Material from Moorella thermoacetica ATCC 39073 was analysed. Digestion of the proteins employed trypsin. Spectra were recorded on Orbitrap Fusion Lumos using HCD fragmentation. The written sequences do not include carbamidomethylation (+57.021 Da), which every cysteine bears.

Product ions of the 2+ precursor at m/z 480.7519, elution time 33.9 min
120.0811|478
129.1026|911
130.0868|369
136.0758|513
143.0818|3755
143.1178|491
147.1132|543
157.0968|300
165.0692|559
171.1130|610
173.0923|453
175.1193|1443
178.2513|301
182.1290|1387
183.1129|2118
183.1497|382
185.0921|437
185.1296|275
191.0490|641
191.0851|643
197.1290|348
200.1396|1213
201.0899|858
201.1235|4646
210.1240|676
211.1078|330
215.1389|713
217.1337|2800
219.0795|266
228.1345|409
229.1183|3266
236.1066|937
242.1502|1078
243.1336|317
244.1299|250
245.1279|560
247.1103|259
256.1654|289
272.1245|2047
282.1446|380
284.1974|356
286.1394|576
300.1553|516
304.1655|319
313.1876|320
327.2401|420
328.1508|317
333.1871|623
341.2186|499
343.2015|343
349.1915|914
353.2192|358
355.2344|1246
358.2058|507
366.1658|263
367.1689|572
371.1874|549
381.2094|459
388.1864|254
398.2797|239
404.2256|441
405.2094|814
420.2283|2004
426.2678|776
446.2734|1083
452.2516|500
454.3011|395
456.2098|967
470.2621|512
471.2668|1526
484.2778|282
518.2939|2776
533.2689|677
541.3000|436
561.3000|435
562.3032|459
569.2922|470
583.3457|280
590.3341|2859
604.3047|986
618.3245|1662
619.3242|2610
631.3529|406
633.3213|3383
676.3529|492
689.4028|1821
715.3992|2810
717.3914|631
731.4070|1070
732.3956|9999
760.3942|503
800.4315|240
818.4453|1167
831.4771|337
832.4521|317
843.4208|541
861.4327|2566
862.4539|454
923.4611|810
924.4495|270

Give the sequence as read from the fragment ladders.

Neutral precursor mass: 959.489 Da, from m/z 480.7519 at charge 2+.

y ladder from the C-terminus, baseline water + proton = 19.018:
y1 175.1193: +156.1015 = R
y2 304.1655: +129.0462 = E
y3 405.2094: +101.0439 = T
y4 518.2939: +113.0845 = L/I
y5 633.3213: +115.0274 = D
y6 732.3956: +99.0743 = V
y7 861.4327: +129.0371 = E
From the end of the y ladder to the whole peptide (MH+): 99.06 = V

Answer: the peptide is VEVDLTER, with calculated mass 959.492 Da. The masses do not tell L from I, so that choice is not read from the ladders.

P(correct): 99%
Assigned peaks:
y1: 175.1193
y2: 304.1655
y3: 405.2094
y4: 518.2939
y5: 633.3213
y6: 732.3956
y7: 861.4327
b2: 229.1183
y3-NH3: 388.1864
y7-H2O: 843.4208
b2-H2O: 211.1078
a2: 201.1235
Looks chimeric with: QVLGDIASR (2+), giving b2 228.1345, y3 333.1871, b3 341.2186, y4 446.2734, y5 561.3000, y6 618.3245, y7 731.4070